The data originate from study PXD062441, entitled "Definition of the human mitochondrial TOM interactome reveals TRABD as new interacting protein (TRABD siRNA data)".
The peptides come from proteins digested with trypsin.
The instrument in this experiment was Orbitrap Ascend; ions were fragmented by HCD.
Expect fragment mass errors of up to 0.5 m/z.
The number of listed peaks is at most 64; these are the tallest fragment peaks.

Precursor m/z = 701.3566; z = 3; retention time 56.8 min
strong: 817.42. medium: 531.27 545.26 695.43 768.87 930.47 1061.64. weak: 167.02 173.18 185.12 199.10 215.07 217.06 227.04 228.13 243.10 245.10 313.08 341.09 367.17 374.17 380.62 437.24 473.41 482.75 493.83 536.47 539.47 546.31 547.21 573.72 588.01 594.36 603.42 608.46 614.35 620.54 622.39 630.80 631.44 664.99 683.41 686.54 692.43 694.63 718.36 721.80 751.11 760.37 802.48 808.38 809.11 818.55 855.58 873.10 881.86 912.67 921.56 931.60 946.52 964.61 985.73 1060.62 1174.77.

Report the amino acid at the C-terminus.
Arginine (R).

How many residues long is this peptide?
Peptide length = 18 residues.

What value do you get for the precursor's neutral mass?
Taking the proton mass 1.00728 off the m/z and then multiplying by 3 gives 2101.048 Da.

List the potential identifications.
1. IEPEPFENC[Carbamidomethyl]LLR[Label:13C(6)15N(4)]PGSPAR[Label:13C(6)15N(4)] [secure, 99%]

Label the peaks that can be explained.
y14 2+ 817.42, y16 2+ 930.47, y14 3+ 545.26, y13 2+ 768.87, y11 2+ 630.80, y15 2+ 881.86, a2 215.07, b2 243.10, y6 594.36, y15-H2O 2+ 873.10, y1 185.12, y10 2+ 573.72, y8 2+ 437.24, y16-H2O 2+ 921.56

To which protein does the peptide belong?
Glutathione synthetase (GSS, P48637), residues 401 to 418.

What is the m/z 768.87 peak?
m/z 768.87, ion y13 2+, the last 13 residues (FENCLLRPGSPAR), charge 2+.